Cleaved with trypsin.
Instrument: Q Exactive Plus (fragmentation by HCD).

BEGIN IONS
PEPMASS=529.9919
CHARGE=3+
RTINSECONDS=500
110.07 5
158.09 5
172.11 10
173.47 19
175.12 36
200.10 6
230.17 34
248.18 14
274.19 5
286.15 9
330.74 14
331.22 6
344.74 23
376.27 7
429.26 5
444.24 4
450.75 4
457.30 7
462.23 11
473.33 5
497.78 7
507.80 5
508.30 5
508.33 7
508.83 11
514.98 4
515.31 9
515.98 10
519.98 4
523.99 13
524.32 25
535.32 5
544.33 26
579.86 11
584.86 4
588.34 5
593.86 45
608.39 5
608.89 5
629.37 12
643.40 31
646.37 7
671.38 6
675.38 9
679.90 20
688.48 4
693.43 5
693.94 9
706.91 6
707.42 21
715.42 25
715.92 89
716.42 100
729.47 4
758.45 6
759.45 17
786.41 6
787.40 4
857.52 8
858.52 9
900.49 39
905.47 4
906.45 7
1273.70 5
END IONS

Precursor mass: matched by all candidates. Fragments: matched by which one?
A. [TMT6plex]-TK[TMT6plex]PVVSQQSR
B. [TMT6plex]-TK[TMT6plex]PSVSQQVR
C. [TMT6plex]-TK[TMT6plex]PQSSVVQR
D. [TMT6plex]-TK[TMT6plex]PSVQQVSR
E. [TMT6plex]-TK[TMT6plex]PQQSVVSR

Option C, [TMT6plex]-TK[TMT6plex]PQSSVVQR.

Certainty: 0.99
Annotation: 158.09 is y1-NH3+; 175.12 is y1+; 230.17 is intact tag; 286.15 is y2-NH3+; 331.22 is b1+; 344.74 is b2++; 450.75 is y8++; 457.30 is b4++; 523.99 is p-H2O+++; 524.32 is p-NH3+++; 535.32 is b6-H2O++; 544.33 is b6++; 584.86 is b7-H2O++; 588.34 is y5+; 593.86 is b7++; 629.37 is y9++; 643.40 is b8++; 675.38 is y6+; 688.48 is b2+; 707.42 is b9++; 786.41 is y7-NH3+; 900.49 is y8+